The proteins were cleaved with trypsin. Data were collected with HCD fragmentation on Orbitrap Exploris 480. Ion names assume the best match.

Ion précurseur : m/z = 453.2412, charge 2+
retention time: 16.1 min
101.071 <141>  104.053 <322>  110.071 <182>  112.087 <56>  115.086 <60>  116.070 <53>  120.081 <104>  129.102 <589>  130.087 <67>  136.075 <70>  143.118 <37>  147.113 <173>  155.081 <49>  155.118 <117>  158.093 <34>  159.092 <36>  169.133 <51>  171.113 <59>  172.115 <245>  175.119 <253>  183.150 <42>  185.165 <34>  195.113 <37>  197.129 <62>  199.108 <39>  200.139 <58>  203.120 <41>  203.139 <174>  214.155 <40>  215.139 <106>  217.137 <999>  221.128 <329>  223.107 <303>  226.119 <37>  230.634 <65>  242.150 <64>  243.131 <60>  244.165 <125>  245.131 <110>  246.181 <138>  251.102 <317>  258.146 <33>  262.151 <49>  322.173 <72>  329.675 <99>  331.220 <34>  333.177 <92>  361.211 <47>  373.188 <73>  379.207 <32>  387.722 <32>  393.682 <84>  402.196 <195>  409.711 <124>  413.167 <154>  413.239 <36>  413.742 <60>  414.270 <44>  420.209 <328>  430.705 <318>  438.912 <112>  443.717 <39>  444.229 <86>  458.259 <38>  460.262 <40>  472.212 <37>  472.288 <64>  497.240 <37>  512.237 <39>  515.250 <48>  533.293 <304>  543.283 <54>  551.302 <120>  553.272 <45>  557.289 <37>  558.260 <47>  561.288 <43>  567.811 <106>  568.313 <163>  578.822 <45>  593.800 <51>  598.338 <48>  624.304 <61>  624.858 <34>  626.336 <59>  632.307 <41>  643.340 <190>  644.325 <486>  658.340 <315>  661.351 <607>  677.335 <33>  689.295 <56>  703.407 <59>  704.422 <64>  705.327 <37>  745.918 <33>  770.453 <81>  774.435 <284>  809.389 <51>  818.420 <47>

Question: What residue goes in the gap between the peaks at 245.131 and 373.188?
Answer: The observed gap, 128.057, agrees with the residue mass of glutamine (Q), 128.059.

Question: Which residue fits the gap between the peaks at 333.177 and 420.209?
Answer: Measured gap 87.032 versus residue mass 87.032: a match to serine (S).

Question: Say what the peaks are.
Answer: 147.113 -> y1 +K, 333.177 -> y3 +GE, 420.209 -> y4 +S, 533.293 -> y5 +I, 661.351 -> y6 +Q, 774.435 -> y7 +I, 387.722 -> y7(2+), 245.131 -> b2 +MI, 373.188 -> b3 +Q, 129.102 -> y1-18, 130.087 -> y1-17, 258.146 -> y2-18, 402.196 -> y4-18, 643.340 -> y6-18, 644.325 -> y6-17, 322.173 -> y6-18(2+), 379.207 -> y7-17(2+), 217.137 -> a2, 101.071 -> immonium Q, 104.053 -> immonium M

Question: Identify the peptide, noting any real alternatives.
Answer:
#1 MIQISGEK	0.99

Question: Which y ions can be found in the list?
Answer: y1, y3, y4, y5, y6 and y7.